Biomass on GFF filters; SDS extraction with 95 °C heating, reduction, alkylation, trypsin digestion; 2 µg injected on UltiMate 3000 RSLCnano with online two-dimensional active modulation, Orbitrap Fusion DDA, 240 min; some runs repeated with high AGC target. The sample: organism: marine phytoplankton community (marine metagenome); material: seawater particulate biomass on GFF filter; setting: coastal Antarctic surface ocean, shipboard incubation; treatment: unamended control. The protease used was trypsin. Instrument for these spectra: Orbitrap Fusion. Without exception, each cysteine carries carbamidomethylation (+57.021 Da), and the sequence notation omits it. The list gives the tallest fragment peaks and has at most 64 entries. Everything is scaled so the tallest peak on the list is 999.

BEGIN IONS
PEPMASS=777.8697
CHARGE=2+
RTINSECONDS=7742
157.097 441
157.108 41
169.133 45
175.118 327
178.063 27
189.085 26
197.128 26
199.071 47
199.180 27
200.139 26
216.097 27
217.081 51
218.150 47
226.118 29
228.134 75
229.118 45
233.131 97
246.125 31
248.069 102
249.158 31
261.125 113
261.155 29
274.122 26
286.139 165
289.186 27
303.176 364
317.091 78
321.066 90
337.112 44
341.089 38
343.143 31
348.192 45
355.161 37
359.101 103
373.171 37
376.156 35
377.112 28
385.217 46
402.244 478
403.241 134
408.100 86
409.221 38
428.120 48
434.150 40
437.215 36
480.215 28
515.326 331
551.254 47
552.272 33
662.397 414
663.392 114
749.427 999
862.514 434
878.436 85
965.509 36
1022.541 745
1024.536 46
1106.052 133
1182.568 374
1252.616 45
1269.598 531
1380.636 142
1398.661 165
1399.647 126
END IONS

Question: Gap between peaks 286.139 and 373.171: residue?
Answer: The distance between the peaks is 87.032, which fits the residue mass of serine (S), 87.032.

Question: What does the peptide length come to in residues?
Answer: 13 residues long.

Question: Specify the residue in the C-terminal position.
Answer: It is arginine (R).

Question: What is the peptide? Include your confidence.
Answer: GVESCCLSFIVQR
How sure: confident
Other possibilities: none

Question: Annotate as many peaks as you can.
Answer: 157.097 = b2 | 157.108 = y1-H2O | 175.118 = y1 | 189.085 = internal-ES-CO | 199.071 = internal-ES-H2O | 200.139 = internal-VQ-CO | 217.081 = internal-ES | 228.134 = internal-VQ | 229.118 = internal-VE | 246.125 = internal-CL-CO | 248.069 = internal-SC | 274.122 = internal-CL | 286.139 = b3 | 303.176 = y2 | 321.066 = internal-CC | 348.192 = internal-LSF | 355.161 = b4-H2O | 359.101 = internal-ESC-H2O | 373.171 = b4 | 377.112 = internal-ESC | 385.217 = y3-NH3 | 402.244 = y3 | 408.100 = internal-SCC | 434.150 = internal-CCL | 515.326 = y4 | 662.397 = y5 | 749.427 = y6 | 862.514 = y7 | 1022.541 = y8 | 1182.568 = y9 | 1269.598 = y10 | 1380.636 = b12

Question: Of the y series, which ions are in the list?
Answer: y1, y2, y3, y4, y5, y6, y7, y8, y9 and y10.

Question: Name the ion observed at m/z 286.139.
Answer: Peak m/z 286.139 -> b3: the first 3 residues (GVE), charge 1+.

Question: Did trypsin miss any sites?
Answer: No, none.

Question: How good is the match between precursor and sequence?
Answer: Computed m/z 777.8738, giving -5.3 ppm error.